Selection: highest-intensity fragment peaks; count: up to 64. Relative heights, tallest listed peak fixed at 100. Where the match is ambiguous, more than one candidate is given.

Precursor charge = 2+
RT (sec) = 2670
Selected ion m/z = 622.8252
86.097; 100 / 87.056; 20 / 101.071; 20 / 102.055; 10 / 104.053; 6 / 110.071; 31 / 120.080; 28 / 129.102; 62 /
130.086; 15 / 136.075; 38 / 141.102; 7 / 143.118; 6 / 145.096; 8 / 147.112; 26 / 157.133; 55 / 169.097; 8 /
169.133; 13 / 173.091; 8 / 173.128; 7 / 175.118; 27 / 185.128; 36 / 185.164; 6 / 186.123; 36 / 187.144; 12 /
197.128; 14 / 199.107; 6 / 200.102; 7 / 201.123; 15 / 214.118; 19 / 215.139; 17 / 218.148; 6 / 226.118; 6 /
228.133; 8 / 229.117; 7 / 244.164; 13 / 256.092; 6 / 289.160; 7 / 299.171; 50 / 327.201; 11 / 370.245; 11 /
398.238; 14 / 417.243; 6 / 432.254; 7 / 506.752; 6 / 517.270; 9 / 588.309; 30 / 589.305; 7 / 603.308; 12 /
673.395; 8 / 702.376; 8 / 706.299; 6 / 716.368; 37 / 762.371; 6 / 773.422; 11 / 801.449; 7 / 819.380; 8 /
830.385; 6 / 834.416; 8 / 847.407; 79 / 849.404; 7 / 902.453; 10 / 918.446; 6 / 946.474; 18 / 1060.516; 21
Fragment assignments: 175.118 is y1; 289.160 is y2; 517.270 is y4; 588.309 is y5; 716.368 is y6; 847.407 is y7; 946.474 is y8; 1060.516 is y9; 185.128 is b2; 299.171 is b3; 398.238 is b4; 830.385 is y7-NH3; 157.133 is a2; 370.245 is a4; 186.123 is int. NV-CO; 200.102 is int. QA; 201.123 is int. EV-CO; 214.118 is int. NV; 228.133 is int. LN; 229.117 is int. EV; 327.201 is int. LNV; 86.097 is immonium L/I; 87.056 is immonium N; 101.071 is immonium Q; 102.055 is immonium E; 104.053 is immonium M
Best candidate: ALNVMQAEVNR
Confidence: 0.99
Formula: C51H89N17O17S
Monoisotopic mass: 1243.6343 Da
Precursor mass error: +1.2 ppm
Matched intensity: 58%
Cleavages seen: 8 of 10
Precursor neutral mass: 1243.636 Da
Residues whose order the peaks leave open: A1-L2, E8-V9
Probable co-eluting peptide: LTQEAVADLER (2+, m/z 622.83): 215.139 is b2; 417.243 is y3; 603.308 is y5; 702.376 is y6; 902.453 is y8

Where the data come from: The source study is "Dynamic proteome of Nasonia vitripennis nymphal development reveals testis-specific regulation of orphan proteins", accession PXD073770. The sample originates from Nasonia vitripennis. Peptides were produced with trypsin as the protease. Analysis was carried out on Q Exactive HF.